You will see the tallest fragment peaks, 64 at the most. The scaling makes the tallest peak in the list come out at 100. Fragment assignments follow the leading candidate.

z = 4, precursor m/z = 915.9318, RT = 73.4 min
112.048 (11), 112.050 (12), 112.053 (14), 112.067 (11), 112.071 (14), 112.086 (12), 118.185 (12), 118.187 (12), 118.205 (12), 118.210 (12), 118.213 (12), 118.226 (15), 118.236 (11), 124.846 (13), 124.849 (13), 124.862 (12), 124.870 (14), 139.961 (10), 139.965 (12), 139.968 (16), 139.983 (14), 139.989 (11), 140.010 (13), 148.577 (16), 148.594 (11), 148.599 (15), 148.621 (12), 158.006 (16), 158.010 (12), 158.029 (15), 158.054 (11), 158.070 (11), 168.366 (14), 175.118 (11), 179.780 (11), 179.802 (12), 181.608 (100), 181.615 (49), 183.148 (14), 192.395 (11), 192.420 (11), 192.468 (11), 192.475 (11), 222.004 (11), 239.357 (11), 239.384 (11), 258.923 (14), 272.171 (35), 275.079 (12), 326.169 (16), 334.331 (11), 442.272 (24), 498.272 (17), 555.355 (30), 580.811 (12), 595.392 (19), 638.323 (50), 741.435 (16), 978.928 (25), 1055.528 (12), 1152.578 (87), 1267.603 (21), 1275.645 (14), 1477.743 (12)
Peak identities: y1 +R = 175.118; y2 +P = 272.171; y5 +PLI = 595.392; y9 = 1055.528; y10 +P = 1152.578; y11 +D = 1267.603; y13 +PL = 1477.743; b1 +[TMTpro]-H = 442.272; b2 +L = 555.355; b3 +W = 741.435; b7(2+) = 580.811; b8 +D = 1275.645; b8(2+) = 638.323; b13(2+) = 978.928; b6-H2O(2+) = 498.272; internal PLD = 326.169; R-NH3 immonium = 112.086
Call: [TMTpro]-HLWNGTFDYENC[Carbamidomethyl]DINPLDPGEC[Carbamidomethyl]NPLIPR
Assignment confidence: 90%
Modified residues: a TMTpro tag on the N-terminus, carbamidomethylation on C12 and carbamidomethylation on C22; Theoretical neutral mass: 3659.7098 Da; Error: -3.2 ppm; Explained intensity: 37%; Bond coverage: 13 of 27; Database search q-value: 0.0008; Protein: Supervillin (SVIL, O95425); Order not fixed by the main ion series: N4-F7, Y9-D13, I14-N15, P16-L17, G20-N23, P24-I26

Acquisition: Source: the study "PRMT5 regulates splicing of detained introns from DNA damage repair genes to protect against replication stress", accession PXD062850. Organism of origin: Homo sapiens. Sample conditions: material: Merkel cell carcinoma cells. Digestion was done with trypsin. Acquisition details: instrument Orbitrap Eclipse, fragmentation HCD.